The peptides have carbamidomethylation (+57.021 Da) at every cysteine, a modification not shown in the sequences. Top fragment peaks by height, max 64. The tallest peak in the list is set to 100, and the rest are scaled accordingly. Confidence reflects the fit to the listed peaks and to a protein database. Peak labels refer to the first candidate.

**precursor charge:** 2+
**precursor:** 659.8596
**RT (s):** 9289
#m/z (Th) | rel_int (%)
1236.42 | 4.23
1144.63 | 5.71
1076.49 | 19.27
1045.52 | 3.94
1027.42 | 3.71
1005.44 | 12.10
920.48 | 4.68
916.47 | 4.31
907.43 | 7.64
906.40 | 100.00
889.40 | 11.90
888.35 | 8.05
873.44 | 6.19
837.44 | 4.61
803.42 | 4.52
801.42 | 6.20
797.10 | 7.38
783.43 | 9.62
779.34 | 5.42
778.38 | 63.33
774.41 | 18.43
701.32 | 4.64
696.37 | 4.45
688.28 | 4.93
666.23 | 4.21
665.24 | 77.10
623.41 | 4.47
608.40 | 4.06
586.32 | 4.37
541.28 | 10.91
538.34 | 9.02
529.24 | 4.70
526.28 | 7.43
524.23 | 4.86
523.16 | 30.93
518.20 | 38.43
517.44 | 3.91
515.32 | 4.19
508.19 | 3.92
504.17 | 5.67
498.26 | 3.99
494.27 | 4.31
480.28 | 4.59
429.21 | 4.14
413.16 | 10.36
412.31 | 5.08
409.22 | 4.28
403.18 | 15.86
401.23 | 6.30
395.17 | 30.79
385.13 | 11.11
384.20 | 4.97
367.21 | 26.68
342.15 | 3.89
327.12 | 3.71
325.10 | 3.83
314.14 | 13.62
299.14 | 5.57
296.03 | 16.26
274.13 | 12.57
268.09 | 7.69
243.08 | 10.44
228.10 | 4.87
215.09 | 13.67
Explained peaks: 274.13 [y2], 403.18 [y3], 518.20 [y4], 665.24 [y5], 778.38 [y6], 906.40 [y7], 1005.44 [y8], 1076.49 [y9], 243.08 [b2], 314.14 [b3], 413.16 [b4], 541.28 [b5], 801.42 [b7], 916.47 [b8], 1045.52 [b9], 1144.63 [b10], 889.40 [y7-NH3], 296.03 [b3-H2O], 395.17 [b4-H2O], 523.16 [b5-H2O], 783.43 [b7-H2O], 1027.42 [b9-H2O], 215.09 [a2], 385.13 [y3-H2O or a4], 888.35 [y7-H2O or a8], 666.23 [y5 iso1], 779.34 [y6 iso1], 907.43 [y7 iso1]
Best candidate: ELAVQIFDEVR (confidence 99%)
PTMs: none
Formula: C59H95N15O19
Precursor mass error: +8.9 ppm
Bonds covered: 9 of 10
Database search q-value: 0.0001
Precursor neutral mass: 1317.705 Da
Residues whose order the peaks leave open: E1-L2

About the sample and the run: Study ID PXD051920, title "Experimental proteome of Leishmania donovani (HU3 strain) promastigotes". The sample analysed here came from Leishmania donovani. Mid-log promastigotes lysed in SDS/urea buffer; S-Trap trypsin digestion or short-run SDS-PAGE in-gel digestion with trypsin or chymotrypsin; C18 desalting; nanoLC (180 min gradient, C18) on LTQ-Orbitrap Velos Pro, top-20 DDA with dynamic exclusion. Sample details: strain: HU3; material: promastigote cells; time: mid-logarithmic growth phase; medium: RPMI with 10% fetal bovine serum and hemin. Protease: trypsin. Mass spectrometer: LTQ Orbitrap Velos. The fragment scans are low resolution (about ±0.5 m/z).